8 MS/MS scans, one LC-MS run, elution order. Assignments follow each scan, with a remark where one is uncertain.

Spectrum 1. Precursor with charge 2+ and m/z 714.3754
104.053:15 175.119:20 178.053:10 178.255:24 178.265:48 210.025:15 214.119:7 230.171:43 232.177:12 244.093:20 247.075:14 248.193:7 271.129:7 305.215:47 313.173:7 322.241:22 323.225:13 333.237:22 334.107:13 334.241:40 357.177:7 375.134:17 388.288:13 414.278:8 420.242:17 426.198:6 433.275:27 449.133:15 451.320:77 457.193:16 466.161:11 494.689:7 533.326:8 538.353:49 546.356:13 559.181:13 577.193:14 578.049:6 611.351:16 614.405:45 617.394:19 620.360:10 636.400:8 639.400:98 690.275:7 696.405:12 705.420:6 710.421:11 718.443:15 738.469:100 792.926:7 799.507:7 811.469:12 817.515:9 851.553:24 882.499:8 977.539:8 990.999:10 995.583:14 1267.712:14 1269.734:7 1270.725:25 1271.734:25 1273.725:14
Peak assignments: Imm-M (104.053) | intact tag (305.215) | b3 (334.107) | internal-DQI (357.177) | internal-MDQ (375.134) | b4 (449.133) | y1 (451.320) | y2 (538.353) | b5-H2O (559.181) | b5 (577.193) | y3 (639.400) | b6 (690.275) | y4 (738.469) | y5 (851.553)
What it could be:
#1 SDMDQIVTSK[TMTpro], probability 99%
Molecular formula: C53[13C]7H103N13[15N]2O22S; Matched intensity: 39%; Cleavages seen: 7 of 9

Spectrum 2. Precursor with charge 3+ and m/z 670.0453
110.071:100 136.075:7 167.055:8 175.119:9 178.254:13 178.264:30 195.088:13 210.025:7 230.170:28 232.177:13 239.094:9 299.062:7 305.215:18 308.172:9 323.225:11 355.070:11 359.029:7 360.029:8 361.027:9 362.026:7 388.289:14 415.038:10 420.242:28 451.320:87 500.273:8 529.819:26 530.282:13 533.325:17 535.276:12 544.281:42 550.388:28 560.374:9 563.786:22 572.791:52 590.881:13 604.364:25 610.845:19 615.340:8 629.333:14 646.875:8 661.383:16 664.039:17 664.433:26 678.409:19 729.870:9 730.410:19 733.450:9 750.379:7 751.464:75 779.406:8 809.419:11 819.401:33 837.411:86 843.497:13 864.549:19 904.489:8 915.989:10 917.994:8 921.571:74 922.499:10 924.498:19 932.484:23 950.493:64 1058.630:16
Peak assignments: nothing assigned
What it could be: unassigned

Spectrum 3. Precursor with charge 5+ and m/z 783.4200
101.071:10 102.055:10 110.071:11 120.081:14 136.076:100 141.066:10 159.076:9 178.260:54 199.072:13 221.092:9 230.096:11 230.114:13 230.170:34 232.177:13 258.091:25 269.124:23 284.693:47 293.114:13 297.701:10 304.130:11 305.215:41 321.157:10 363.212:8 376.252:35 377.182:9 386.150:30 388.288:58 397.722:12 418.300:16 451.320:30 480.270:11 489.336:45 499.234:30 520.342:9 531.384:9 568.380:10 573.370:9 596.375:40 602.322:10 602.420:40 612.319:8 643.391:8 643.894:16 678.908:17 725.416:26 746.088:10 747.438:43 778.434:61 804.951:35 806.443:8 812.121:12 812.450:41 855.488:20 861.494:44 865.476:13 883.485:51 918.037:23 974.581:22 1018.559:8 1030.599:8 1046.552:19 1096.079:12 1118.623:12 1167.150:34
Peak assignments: Imm-Q (101.071) | Imm-E (102.055) | Imm-H (110.071) | Imm-F (120.081) | Imm-Y (136.076) | internal-SA-H2O (141.066) | internal-SA (159.076) | internal-YG (221.092) | internal-PC[Carbamidomethyl]-CO (230.096) | internal-TQ (230.114) | internal-PC[Carbamidomethyl] (258.091) | internal-YE (293.114) | intact tag (305.215) | b3++ (363.212) | internal-TQF (377.182) | internal-PC[Carbamidomethyl]Q (386.150) | b4-H2O++ (397.722) | y1 (451.320) | internal-PC[Carbamidomethyl]QL (499.234) | y4-H2O++ (520.342) | a2 (568.380) | b2 (596.375) | internal-PC[Carbamidomethyl]QLL (612.319) | y6++ (643.391) | y7++ (678.908) | b3 (725.416) | y14+++ (746.088) | y8++ (747.438) | y15+++ (778.434) | y9++ (804.951) | y16+++ (812.121) | b4 (812.450) | a5 (855.488) | y10++ (861.494) | b5-H2O (865.476) | b5 (883.485) | y11++ (918.037) | y12++ (974.581) | a6 (1018.559) | b6 (1046.552) | y14++ (1118.623) | y15++ (1167.150)
What it could be:
#1 K[TMTpro]YESAYGTQFTPC[Carbamidomethyl]QLLLDHANNSSK[TMTpro]K[TMTpro], probability 99%
Molecular formula: C155[13C]21H277N39[15N]6O52S; Matched intensity: 66%; Cleavages seen: 16 of 25

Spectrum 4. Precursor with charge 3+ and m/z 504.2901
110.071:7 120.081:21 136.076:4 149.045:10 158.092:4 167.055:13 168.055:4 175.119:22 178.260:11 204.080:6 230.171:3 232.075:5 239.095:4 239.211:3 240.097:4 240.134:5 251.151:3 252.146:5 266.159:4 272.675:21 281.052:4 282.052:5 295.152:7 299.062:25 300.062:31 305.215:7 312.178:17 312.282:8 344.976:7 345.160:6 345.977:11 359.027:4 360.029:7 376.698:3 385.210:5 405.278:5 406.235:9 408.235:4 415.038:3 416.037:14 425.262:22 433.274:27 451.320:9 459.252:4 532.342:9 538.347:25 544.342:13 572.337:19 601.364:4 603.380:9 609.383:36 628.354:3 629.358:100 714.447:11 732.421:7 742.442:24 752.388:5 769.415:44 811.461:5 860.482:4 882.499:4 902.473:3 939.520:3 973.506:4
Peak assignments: Imm-H (110.071) | y1-NH3 (158.092) | y1 (175.119) | internal-C[Carbamidomethyl]A-CO (204.080) | internal-C[Carbamidomethyl]A (232.075) | internal-IH (251.151) | y2-NH3 (295.152) | intact tag (305.215) | y2 (312.178) | internal-LC[Carbamidomethyl]A (345.160) | y6-NH3++ (376.698) | y6++ (385.210) | y3-NH3 (408.235) | y3 (425.262) | b2 (459.252) | y4 (538.347) | a3 (544.342) | b3 (572.337) | a4 (601.364) | y5 (609.383) | b4 (629.358) | a5 (714.447) | b5 (742.442) | y6-NH3 (752.388) | y6 (769.415) | y7 (882.499) | b6 (902.473) | y8 (939.520) | b7 (973.506)
What it could be:
#1 [TMTpro]-D[Dehydrated]GLGLC[Carbamidomethyl]ALIHR, probability 90%
Molecular formula: C60[13C]7H112N18[15N]2O17S; Matched intensity: 57%; Cleavages seen: 9 of 10

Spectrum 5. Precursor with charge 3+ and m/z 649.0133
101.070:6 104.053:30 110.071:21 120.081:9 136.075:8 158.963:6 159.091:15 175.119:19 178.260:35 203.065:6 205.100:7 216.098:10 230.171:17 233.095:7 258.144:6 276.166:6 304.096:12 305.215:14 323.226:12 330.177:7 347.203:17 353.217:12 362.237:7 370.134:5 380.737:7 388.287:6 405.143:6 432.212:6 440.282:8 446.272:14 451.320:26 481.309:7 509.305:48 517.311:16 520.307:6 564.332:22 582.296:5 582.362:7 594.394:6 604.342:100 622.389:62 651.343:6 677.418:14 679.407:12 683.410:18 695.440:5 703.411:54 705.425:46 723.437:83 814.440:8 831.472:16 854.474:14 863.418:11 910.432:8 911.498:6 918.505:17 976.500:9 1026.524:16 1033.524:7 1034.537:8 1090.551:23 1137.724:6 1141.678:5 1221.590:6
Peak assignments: Imm-Q (101.070) | Imm-M (104.053) | Imm-F (120.081) | y1 (175.119) | internal-DS (203.065) | internal-TM-CO (205.100) | internal-SQ (216.098) | internal-TM (233.095) | internal-VSA (258.144) | y2 (276.166) | internal-MGD (304.096) | intact tag (305.215) | y3-NH3 (330.177) | y3 (347.203) | b1 (362.237) | internal-TMGD (405.143) | y4 (446.272) | a2 (481.309) | b2 (509.305) | y5 (517.311) | a3 (594.394) | y6 (604.342) | b3 (622.389) | a4 (695.440) | y7 (703.411) | b4-H2O (705.425) | b4 (723.437) | y8-NH3 (814.440) | y8 (831.472) | b5 (854.474) | b6 (911.498) | y9 (918.505) | b7 (1026.524) | y10 (1033.524) | y11 (1090.551) | y12 (1221.590)
What it could be:
#1 [TMTpro]-GFLTMGDSQVSAVATR at M+1, probability 99%
Molecular formula: C77[13C]7H139N21[15N]2O27S; Matched intensity: 69%; Cleavages seen: 15 of 15

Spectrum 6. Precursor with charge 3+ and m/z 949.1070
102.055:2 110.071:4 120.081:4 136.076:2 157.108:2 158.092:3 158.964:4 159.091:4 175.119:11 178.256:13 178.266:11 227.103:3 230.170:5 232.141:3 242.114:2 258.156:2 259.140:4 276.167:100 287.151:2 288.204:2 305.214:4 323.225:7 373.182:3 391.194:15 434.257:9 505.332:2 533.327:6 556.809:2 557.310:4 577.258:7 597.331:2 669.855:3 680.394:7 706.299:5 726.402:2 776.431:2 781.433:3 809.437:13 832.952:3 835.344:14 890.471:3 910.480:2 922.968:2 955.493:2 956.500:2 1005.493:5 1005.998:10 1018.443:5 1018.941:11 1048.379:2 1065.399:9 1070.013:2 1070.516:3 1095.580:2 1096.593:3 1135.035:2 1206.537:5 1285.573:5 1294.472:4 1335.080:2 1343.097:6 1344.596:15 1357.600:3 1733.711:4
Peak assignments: Imm-E (102.055) | Imm-F (120.081) | y1-H2O (157.108) | y1-NH3 (158.092) | y1 (175.119) | internal-PE (227.103) | y2-H2O (258.156) | y2-NH3 (259.140) | y2 (276.167) | intact tag (305.214) | y3-H2O (373.182) | y3 (391.194) | b1 (434.257) | a2 (505.332) | b2 (533.327) | b6++ (556.809) | b6++ M+1 (557.310) | y5 (577.258) | b8++ (669.855) | b3 (680.394) | y6 (706.299) | b9++ (726.402) | b4 (809.437) | b11++ (832.952) | y7 (835.344) | b12++ (890.471) | b5 (956.500) | b14++ (1005.493) | b14++ M+1 (1005.998) | y17++ (1018.443) | y17++ M+1 (1018.941) | y9-NH3 (1048.379) | y9 (1065.399) | b15++ (1070.013) | b15++ M+1 (1070.516) | b6-NH3 (1095.580) | b6-NH3 M+1 (1096.593) | y11 (1294.472)
What it could be:
#1 [TMTpro]-EVFEFRPELVNDDDEEADDTR at M+1, probability 50%
#2 [TMTpro]-EVFEFRPELVN[Deamidated]DDDEEADDTR, probability 15%
#3 other, probability 35%
The 1 Da shift has two readings: isotope or deamidation.

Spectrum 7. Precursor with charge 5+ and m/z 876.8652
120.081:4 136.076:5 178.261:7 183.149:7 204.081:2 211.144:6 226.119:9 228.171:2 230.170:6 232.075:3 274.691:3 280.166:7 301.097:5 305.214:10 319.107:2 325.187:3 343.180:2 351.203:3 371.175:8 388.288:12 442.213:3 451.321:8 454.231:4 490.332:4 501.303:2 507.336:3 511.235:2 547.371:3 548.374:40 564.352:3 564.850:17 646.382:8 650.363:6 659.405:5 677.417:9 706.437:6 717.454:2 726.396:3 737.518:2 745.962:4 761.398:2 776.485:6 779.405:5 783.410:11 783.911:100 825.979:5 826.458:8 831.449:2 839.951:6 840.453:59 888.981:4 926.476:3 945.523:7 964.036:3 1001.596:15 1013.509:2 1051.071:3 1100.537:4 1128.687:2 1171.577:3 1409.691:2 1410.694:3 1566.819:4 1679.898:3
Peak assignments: Imm-F (120.081) | Imm-Y (136.076) | internal-IP-CO (183.149) | internal-C[Carbamidomethyl]A-CO (204.081) | internal-IP (211.144) | internal-PQ (226.119) | internal-C[Carbamidomethyl]A (232.075) | y2++ (274.691) | internal-C[Carbamidomethyl]AS-H2O (301.097) | intact tag (305.214) | internal-C[Carbamidomethyl]AS (319.107) | internal-PQV (325.187) | internal-PLC[Carbamidomethyl] (371.175) | internal-PLC[Carbamidomethyl]A (442.213) | y1 (451.321) | internal-PQVE (454.231) | internal-GK[TMTpro] (490.332) | y6++ (501.303) | b3++ (507.336) | y2 (548.374) | b4++ (564.850) | b5++ (646.382) | internal-C[Carbamidomethyl]GK[TMTpro] (650.363) | y3-H2O (659.405) | y3 (677.417) | y7++ (717.454) | b6++ (726.396) | b1 (737.518) | y8++ (745.962) | y4 (776.485) | internal-EC[Carbamidomethyl]GK[TMTpro] (779.405) | b7++ (783.911) | y9++ (825.979) | b8-H2O++ (831.449) | b8++ (840.453) | b9++ (888.981) | b10++ (945.523) | y11++ (964.036) | y6 (1001.596) | y13++ (1051.071) | b4 (1128.687) | b7 (1566.819) | b8 (1679.898)
What it could be:
#1 [TMTpro]-K[TMTpro]LYDYC[Carbamidomethyl]DIPLC[Carbamidomethyl]ASASSFEC[Carbamidomethyl]GK[TMTpro]PQVEPK[TMTpro] at M+1, probability 99%
Molecular formula: C170[13C]28H312N38[15N]8O57S3; Matched intensity: 81%; Cleavages seen: 19 of 26

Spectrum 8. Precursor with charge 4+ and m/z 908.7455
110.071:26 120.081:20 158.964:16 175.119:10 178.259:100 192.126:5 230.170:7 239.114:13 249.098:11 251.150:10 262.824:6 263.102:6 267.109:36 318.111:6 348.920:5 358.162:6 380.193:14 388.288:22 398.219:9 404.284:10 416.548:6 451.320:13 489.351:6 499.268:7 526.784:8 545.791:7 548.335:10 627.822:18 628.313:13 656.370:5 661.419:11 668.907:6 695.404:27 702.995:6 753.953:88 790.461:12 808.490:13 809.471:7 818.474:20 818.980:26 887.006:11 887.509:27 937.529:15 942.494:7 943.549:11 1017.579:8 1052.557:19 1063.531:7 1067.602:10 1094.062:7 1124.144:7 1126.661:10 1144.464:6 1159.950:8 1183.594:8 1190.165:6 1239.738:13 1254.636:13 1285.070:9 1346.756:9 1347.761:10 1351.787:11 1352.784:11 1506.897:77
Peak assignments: Imm-H (110.071) | Imm-F (120.081) | y1 (175.119) | internal-HE-CO (239.114) | internal-HE-H2O (249.098) | internal-LH (251.150) | b2 (263.102) | internal-HE (267.109) | internal-DMA (318.111) | internal-IED (358.162) | internal-LHE (380.193) | internal-FLH (398.219) | internal-TFLH (499.268) | b6++ (526.784) | internal-DK[TMTpro] (548.335) | b8++ (627.822) | internal-DK[TMTpro]I (661.419) | b3 (695.404) | y10++ (753.953) | internal-DK[TMTpro]IE (790.461) | b4 (808.490) | y11-H2O++ (809.471) | y11++ (818.474) | y11++ M+1 (818.980) | y12++ (887.006) | b5 (937.529) | y13++ (943.549) | b6 (1052.557) | b15++ (1063.531) | y15++ (1067.602) | y16++ (1124.144) | y6 (1126.661) | b7 (1183.594) | y7 (1239.738) | b8 (1254.636) | y10 (1506.897)
What it could be:
#1 FDK[TMTpro]IEDMAMLTFLHEPAVLYNLK[TMTpro]ER, probability 99%
Molecular formula: C154[13C]14H265N35[15N]4O45S2; Matched intensity: 64%; Cleavages seen: 16 of 24

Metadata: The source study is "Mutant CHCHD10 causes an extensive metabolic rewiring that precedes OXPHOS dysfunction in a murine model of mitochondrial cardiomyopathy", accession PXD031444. Sample from Mus musculus. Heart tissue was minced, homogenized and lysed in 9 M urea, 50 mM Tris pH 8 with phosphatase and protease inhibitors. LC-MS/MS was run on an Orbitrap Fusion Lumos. Experimental condition: material: heart. Enzyme: trypsin. Precursors were fragmented using HCD; instrument: Orbitrap Fusion Lumos.